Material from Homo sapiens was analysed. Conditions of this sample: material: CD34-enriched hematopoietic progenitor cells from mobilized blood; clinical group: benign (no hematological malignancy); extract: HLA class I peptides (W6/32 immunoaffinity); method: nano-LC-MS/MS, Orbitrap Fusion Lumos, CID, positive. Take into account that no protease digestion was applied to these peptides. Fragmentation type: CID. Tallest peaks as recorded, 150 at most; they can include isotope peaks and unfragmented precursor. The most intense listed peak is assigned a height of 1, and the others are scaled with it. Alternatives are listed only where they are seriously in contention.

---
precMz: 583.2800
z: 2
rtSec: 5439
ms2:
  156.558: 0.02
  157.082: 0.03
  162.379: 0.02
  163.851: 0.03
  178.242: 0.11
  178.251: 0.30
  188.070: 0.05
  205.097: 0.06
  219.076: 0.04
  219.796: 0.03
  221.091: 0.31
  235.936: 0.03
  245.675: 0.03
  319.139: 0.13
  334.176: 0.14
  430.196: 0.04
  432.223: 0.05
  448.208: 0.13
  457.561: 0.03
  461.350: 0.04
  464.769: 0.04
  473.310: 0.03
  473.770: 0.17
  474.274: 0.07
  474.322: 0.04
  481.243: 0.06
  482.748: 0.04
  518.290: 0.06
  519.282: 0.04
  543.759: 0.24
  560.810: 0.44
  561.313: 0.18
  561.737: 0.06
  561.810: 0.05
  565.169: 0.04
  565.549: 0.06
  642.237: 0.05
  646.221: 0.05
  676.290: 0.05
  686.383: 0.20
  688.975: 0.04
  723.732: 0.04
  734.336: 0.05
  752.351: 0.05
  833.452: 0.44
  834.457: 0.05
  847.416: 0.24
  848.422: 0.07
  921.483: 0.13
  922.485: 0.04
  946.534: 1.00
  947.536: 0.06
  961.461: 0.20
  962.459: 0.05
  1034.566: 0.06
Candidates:
1) TLFQDEINW: 0.90
Molecular formula: C54H76N12O17; Calculated monoisotopic mass: 1164.5451 Da; Cleavages seen: 4 of 8; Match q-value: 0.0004; From protein: Ubiquitin carboxyl-terminal hydrolase 11 (USP11, P51784); Residues: 135-143; Taxon: Homo sapiens; Neutral mass: 1164.545 Da; Order not shown by the fragments: T1-Q4, D5-E6
Ions assigned:
205.097 y1+
319.139 y2+
432.223 y3+
676.290 y5+
734.336 b6+
847.416 b7+
961.461 b8+
848.422 b7+ M+1
962.459 b8+ M+1